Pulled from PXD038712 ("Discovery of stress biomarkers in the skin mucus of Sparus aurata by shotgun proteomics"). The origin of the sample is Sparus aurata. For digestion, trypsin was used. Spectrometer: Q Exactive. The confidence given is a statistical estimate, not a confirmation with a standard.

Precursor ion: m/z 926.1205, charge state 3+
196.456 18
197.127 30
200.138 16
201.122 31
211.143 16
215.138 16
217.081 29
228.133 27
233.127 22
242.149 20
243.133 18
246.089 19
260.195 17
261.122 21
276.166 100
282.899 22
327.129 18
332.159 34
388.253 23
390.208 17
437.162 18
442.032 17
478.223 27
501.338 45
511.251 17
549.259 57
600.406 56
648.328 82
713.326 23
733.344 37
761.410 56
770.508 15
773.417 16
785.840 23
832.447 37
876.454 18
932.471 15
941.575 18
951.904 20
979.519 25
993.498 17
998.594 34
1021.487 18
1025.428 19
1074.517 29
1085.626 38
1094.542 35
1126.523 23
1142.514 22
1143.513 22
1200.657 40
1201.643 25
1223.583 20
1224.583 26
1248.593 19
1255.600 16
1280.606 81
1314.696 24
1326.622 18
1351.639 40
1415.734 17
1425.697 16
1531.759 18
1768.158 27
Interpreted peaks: 276.166 -> y2 +TR, 478.223 -> y4 +SD, 549.259 -> y5 +A, 648.328 -> y6 +V, 761.410 -> y7 +I, 832.447 -> y8 +A, 979.519 -> y9 +F, 1094.542 -> y10 +D, 1223.583 -> y11 +E, 1280.606 -> y12 +G, 1351.639 -> y13 +A, 332.159 -> b3 +FSP, 713.326 -> b6 +YAF, 1142.514 -> b11, 1255.600 -> b12 +L, 1326.622 -> b13 +A, 1425.697 -> b14 +V, 1025.428 -> b10-H2O, 228.133 -> internal VAG, 242.149 -> internal AVA, 1143.513 -> b11 iso1, 1224.583 -> y11 iso1
Proposed peptides: {"FSPYAFN[+0.9840]GGTVLAVAGEDFAIVASDTR": "90%"}
PTMs: deamidation on N7
Molecular formula: C126H186N30O41
Monoisotopic mass: 2775.3392 Da
Precursor error: +0.2 ppm
Explained intensity: 45%
Observed mass: 2775.340 Da
Residues whose order the peaks leave open: F1-P3, Y4-F6, N7-V11, S24-D25, T26-R27